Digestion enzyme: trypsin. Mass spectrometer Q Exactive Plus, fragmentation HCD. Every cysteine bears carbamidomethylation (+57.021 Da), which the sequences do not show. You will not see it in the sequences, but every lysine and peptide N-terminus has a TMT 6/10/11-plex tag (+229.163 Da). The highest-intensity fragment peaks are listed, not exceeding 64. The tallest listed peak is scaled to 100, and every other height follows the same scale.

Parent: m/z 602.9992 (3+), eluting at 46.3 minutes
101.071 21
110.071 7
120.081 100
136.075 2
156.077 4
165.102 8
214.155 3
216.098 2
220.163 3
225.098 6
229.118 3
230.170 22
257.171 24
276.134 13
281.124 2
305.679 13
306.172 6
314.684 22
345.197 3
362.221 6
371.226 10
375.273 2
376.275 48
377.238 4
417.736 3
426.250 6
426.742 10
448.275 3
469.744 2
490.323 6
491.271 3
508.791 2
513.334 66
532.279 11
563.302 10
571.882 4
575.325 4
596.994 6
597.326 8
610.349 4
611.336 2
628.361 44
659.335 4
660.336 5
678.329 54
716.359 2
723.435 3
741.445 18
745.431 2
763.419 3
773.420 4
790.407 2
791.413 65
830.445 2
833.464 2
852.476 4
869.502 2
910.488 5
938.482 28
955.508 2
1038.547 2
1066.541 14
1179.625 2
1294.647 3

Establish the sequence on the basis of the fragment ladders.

Taking the precursor at m/z 602.9992 with its charge of 3+, we get a neutral mass of 1805.976 Da.

y ions: C-terminus first, starting mass water plus a proton (19.018):
y1 376.275: +357.257 = K(+229.16)
y2 513.334: +137.059 = H
y3 628.361: +115.027 = tentatively D
y4 741.445: +113.084 = L/I
y5 869.502: +128.057 = Q
The last y ion falls 937.48 short of MH+, which corresponds to a stretch that the mass alone does not identify

b series read N-terminus first; origin at a proton (1.007):
b1 377.238: +376.231 = F with the terminal +229.16
b2 448.275: +71.037 = A
b3 563.302: +115.027 = D
b4 678.329: +115.027 = D
b5 791.413: +113.084 = L/I
b6 938.482: +147.069 = F
b7 1066.541: +128.059 = Q
b8 1179.625: +113.084 = L/I
b9 1294.647: +115.022 = tentatively D
Taking water and the last b ion from MH+ leaves 494.33 = a gap that may be H + K(+229.16) (this step gives no order)

That gives FADDLFQL[gap 115.022]HK; these steps do not settle the rest. Any L could be I.

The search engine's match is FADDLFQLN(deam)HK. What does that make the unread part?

Gap 115.022 -> N(deam) (115.027)
The peptide's calculated mass is 1805.972 Da.

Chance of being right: 99%
Interpreted peaks:
- 376.275: y1
- 513.334: y2
- 257.171: y2^2
- 628.361: y3
- 314.684: y3^2
- 741.445: y4
- 371.226: y4^2
- 869.502: y5
- 508.791: y6^2
- 377.238: b1
- 448.275: b2
- 563.302: b3
- 678.329: b4
- 791.413: b5
- 938.482: b6
- 1066.541: b7
- 1179.625: b8
- 1294.647: b9
- 716.359: b10^2
- 610.349: y3-18
- 611.336: y3-17
- 306.172: y3-17^2
- 723.435: y4-18
- 852.476: y5-17
- 426.742: y5-17^2
- 763.419: a5
- 910.488: a6
- 1038.547: a7
- 596.994: parent-18^3
- 597.326: parent-17^3
- 229.118: int(DL)
- 276.134: int(FQ)
- 101.071: imm. Q
- 110.071: imm. H
- 120.081: imm. F
- 230.170: tag ion